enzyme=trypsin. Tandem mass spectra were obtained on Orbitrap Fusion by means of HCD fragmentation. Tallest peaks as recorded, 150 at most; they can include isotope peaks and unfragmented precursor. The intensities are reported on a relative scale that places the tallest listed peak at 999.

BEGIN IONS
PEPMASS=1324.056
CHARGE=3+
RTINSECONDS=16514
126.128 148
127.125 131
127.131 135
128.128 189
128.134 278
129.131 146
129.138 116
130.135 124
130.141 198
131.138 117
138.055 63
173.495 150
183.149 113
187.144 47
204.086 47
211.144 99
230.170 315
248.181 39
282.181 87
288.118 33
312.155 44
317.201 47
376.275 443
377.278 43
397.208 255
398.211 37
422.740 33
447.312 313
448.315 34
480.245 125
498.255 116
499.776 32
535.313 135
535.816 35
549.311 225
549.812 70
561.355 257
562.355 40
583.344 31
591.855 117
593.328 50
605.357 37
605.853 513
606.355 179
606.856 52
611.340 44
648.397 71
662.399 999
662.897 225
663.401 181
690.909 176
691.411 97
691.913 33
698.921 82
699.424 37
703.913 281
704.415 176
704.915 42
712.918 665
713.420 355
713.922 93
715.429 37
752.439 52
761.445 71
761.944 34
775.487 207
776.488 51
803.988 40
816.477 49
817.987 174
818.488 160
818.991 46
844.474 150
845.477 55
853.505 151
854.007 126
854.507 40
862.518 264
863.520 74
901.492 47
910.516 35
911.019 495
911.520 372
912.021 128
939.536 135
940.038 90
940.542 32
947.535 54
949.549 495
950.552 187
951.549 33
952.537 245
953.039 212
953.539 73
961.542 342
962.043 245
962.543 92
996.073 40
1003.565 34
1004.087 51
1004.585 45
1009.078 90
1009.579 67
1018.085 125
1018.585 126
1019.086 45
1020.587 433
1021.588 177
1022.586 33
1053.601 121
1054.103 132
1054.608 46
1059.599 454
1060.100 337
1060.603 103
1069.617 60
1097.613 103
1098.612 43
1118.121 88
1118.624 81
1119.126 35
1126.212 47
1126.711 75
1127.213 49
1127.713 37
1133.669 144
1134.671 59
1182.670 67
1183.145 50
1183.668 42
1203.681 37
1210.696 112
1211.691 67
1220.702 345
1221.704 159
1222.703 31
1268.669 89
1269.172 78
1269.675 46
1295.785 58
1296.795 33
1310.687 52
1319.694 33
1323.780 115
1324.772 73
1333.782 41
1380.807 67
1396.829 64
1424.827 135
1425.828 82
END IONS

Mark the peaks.
662.399: y4+, 712.918: b11++, 605.853: b9++, 911.019: b15++, 949.549: y7+, 376.275: y1+, 1020.587: y8+, 911.520: b15++ isotope, 713.420: b11++ isotope, 1220.702: y10+, 961.542: b16++, 230.170: whole tag, 447.312: y2+, 703.913: b11-H2O++, 128.134: tag reporter, 862.518: y6+, 561.355: y3+, 397.208: internal PLAD, 962.043: b16++ isotope, 952.537: b16-H2O++, 549.311: b8++, 953.039: b16-H2O++ isotope, 775.487: y5+, 130.141: tag reporter, 128.128: tag reporter, 950.552: y7+ isotope, 663.401: y4+ isotope, 606.355: b9++ isotope, 1021.588: y8+ isotope, 704.415: b11-H2O++ isotope, 817.987: b13++, 818.488: b13++ isotope, 1221.704: y10+ isotope, 853.505: b14++, 844.474: b5+, 126.128: tag reporter, 129.131: tag reporter, 1133.669: y9+, 127.131: tag reporter, 1424.827: b11+, 1054.103: b18++ isotope, 127.125: tag reporter, 912.021: b15++ 2nd isotope, 854.007: b14++ isotope, 1018.585: b17++ isotope, 1018.085: b17++, 130.135: tag reporter, 1053.601: b18++, 131.138: tag reporter, 498.255: internal PLADT, 129.138: tag reporter, 183.149: internal PL-CO, 1210.696: b9+, 1097.613: b8+, 211.144: internal PL, 713.922: b11++ 2nd isotope, 962.543: b16++ 2nd isotope, 1009.078: b17-H2O++, 1268.669: b22++, 1118.121: b19++, 282.181: internal PLA, 1425.828: b11+ isotope, 1118.624: b19++ isotope, 1269.172: b22++ isotope, 863.520: y6+ isotope, 953.539: b16-H2O++ 2nd isotope, 761.445: b12++, 549.812: b8++ isotope, 1009.579: b17-H2O++ isotope, 1211.691: b9+ isotope, 1396.829: a11+, 1069.617: a8+, 1134.671: y9+ isotope, 845.477: b5+ isotope, 1310.687: b23-NH3++, 752.439: b12-H2O++, 606.856: b9++ 2nd isotope, 776.488: y5+ isotope, 816.477: a5+, 901.492: b6+, 317.201: b1+, 818.991: b13++ 2nd isotope, 1269.675: b22++ 2nd isotope, 1054.608: b18++ 2nd isotope, 1019.086: b17++ 2nd isotope, 611.340: internal PLADTI, 1098.612: b8+ isotope, 377.278: y1+ isotope, 704.915: b11-H2O++ 2nd isotope, 1333.782: y11+, 854.507: b14++ 2nd isotope, 562.355: y3+ isotope, 398.211: internal PLAD isotope, 715.429: b4+, 1203.681: y10-NH3+, 1119.126: b19++ 2nd isotope, 1003.565: y8-NH3+, 448.315: y2+ isotope, 761.944: b12++ isotope, 1022.586: y8+ 2nd isotope, 951.549: y7+ 2nd isotope, 288.118: internal ADT, 422.740: b5++, 499.776: b7++, 1222.703: y10+ 2nd isotope

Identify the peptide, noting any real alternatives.
* (+229.16)-SLREEGPVILTPLADTIAEEGDTISLASSITNAK(+229.16): confident

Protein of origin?
Titin (A0A8D0P1X1), residues 4341 to 4374; it is shared, with other genes numbering 17.